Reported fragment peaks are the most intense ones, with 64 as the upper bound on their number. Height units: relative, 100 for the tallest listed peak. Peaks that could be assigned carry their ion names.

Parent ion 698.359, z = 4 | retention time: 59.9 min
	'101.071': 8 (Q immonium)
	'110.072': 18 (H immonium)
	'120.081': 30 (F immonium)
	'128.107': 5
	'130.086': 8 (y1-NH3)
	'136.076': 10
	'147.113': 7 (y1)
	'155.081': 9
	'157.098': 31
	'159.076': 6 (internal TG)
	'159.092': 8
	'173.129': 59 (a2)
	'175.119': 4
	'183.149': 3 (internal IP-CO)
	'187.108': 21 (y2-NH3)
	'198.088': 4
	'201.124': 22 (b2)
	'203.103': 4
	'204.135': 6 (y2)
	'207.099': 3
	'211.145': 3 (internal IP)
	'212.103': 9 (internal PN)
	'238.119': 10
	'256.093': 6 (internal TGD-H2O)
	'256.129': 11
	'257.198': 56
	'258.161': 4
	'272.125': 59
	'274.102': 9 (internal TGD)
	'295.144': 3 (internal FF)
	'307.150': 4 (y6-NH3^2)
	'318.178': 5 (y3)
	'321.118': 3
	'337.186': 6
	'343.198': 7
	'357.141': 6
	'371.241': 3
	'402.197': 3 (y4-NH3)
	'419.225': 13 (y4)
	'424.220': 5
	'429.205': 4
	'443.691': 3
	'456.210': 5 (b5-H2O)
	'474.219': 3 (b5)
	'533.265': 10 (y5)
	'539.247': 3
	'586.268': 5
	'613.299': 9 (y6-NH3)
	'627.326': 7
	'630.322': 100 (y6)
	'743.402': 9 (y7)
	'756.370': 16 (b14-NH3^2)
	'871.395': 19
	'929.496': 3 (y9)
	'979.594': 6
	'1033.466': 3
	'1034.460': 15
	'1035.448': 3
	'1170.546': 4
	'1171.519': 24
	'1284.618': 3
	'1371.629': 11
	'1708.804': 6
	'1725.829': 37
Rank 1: TVTGDTVLNNQTHFFVSSVIPNTNGK - probable, 90%
Formula: C122H192N34O41
Monoisotopic mass: 2789.3984 Da
Bond coverage: 10 of 25
Protein match: Lipoprotein (HMPREF9195_01444, A0AA87NQL0)
Precursor neutral mass: 2789.407 Da
Residues whose order the peaks leave open: T1-V2, T3-D5, T6-S17, S18-V19

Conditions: Experimental condition: material: cell pellet. enzyme=trypsin. Recorded on Q Exactive.